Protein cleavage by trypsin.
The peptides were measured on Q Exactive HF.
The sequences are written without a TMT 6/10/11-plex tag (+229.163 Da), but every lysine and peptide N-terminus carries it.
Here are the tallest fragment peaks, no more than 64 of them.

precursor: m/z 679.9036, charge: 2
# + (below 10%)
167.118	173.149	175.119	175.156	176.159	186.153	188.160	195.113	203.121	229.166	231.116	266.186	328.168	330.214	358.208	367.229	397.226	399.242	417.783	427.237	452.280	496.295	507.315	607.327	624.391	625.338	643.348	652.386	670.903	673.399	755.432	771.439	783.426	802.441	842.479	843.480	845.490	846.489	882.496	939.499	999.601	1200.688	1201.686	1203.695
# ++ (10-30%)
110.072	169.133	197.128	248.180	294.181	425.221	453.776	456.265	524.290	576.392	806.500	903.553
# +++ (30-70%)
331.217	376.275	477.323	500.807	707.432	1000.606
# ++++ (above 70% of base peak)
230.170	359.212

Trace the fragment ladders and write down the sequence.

Precursor m/z 679.9036 at 2+ works out to 1357.793 Da neutral mass.

Stepping through the y ions from the C-terminus, beginning from water plus a proton (19.018):
y1 376.275: +357.257 = K(+229.16)
y2 477.323: +101.048 = T
y3 576.392: +99.069 = V
y4 707.432: +131.040 = M
y5 806.500: +99.068 = V
y6 903.553: +97.053 = P
y7 1000.606: +97.053 = P
Remainder from the last y ion to MH+: 358.19 = E with the terminal +229.16

Reading from the N-terminal end, the b series starts at a proton (1.007):
b1 359.212: +358.205 = E with the terminal +229.16
b2 456.265: +97.053 = P
b4 652.386: +196.121 = a mass that would fit P + V
b5 783.426: +131.040 = M
b6 882.496: +99.070 = V
From the last b ion up to MH+ less water: 458.29 = a mass that would fit K(+229.16) + T

Assigned peptide EPPVMVTK, theoretical mass 1357.805 Da.

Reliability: 99%
Peaks accounted for:
167.118 → int PP-CO
169.133 → int PV-CO
195.113 → int PP
197.128 → int PV
203.121 → int VM-CO
230.170 → cleaved tag
231.116 → int VM
294.181 → int PPV
328.168 → int PVM
331.217 → a1
359.212 → b1
376.275 → y1
425.221 → int PPVM
427.237 → int PVMV
452.280 → y6(2+)
456.265 → b2
477.323 → y2
500.807 → y7(2+)
524.290 → int PPVMV
576.392 → y3
624.391 → a4
625.338 → int PPVMVT
652.386 → b4
670.903 → p-H2O(2+)
707.432 → y4
755.432 → a5
783.426 → b5
806.500 → y5
882.496 → b6
903.553 → y6
1000.606 → y7